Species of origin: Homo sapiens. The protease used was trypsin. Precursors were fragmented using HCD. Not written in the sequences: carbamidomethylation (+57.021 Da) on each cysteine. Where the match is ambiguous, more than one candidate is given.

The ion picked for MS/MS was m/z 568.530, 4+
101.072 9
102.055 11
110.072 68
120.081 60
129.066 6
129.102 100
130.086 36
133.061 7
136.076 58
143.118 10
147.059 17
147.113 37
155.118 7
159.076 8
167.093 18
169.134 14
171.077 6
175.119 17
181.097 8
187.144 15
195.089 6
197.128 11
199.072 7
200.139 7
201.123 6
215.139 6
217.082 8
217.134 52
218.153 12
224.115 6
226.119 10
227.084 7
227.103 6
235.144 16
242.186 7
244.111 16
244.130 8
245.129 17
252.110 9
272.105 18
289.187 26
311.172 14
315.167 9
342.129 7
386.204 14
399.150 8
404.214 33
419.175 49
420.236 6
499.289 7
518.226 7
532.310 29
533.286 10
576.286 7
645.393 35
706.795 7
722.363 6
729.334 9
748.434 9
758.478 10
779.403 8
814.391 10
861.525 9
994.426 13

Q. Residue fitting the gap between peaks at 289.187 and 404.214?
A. The separation is 115.027, consistent with aspartate (D) at residue mass 115.027.

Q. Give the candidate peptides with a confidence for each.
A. (+43.01)-MPFPVNHGASSEDTLLKDAAK
Match probability: 0.99
Lower-ranked matches: none in contention

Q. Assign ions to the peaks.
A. {"101.072": "internal GA-CO", "102.055": "Imm-E", "110.072": "Imm-H", "120.081": "Imm-F", "129.066": "internal GA", "129.102": "y(1)-H2O+", "130.086": "y(1)-NH3+", "147.059": "a(1)+", "147.113": "y(1)+", "159.076": "internal AS", "167.093": "internal HG-CO", "169.134": "internal PV-CO", "187.144": "internal TL-CO", "195.089": "internal HG", "197.128": "internal PV", "199.072": "internal SE-H2O", "200.139": "y(2)-H2O+", "201.123": "y(2)-NH3+", "215.139": "internal TL", "217.082": "internal SE", "217.134": "internal PF-CO", "218.153": "y(2)+", "224.115": "internal NH-CO", "242.186": "internal LK", "244.111": "a(2)+", "244.130": "internal KD", "245.129": "internal PF", "252.110": "internal NH", "272.105": "b(2)+", "289.187": "y(3)+", "311.172": "internal PVN", "315.167": "internal KDA", "386.204": "y(4)-H2O+", "404.214": "y(4)+", "419.175": "b(3)+", "532.310": "y(5)+", "576.286": "internal PVNHGA", "645.393": "y(6)+", "706.795": "b(13)++", "729.334": "b(6)+", "758.478": "y(7)+"}